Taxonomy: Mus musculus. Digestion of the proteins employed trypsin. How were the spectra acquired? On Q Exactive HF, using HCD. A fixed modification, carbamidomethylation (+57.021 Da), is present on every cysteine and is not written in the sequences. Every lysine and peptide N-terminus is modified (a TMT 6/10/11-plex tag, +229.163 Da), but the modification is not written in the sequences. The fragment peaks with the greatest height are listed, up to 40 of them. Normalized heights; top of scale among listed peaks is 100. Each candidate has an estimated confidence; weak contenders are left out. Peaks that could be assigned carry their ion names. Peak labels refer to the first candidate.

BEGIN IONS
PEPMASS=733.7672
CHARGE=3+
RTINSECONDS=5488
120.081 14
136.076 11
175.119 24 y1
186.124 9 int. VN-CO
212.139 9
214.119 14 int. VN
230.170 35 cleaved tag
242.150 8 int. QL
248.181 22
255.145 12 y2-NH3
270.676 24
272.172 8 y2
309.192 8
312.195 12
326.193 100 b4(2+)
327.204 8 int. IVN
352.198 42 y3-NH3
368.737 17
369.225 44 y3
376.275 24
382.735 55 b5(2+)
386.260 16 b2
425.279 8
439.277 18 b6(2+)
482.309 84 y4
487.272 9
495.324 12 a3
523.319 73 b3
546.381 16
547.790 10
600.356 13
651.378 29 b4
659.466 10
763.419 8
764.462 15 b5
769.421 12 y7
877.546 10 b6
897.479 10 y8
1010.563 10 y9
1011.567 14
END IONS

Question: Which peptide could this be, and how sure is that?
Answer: VGHQLIVNVLQATDLPPR 0.99

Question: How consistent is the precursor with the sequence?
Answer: The calculated m/z comes out at 733.7652, for an error of +2.7 ppm.

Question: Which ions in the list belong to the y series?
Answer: y1, y2, y3, y4, y7, y8 and y9.

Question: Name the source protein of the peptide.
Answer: Regulating synaptic membrane exocytosis protein 1 (Rims1, Q99NE5), residues 590 to 607.

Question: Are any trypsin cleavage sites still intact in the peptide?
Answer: No.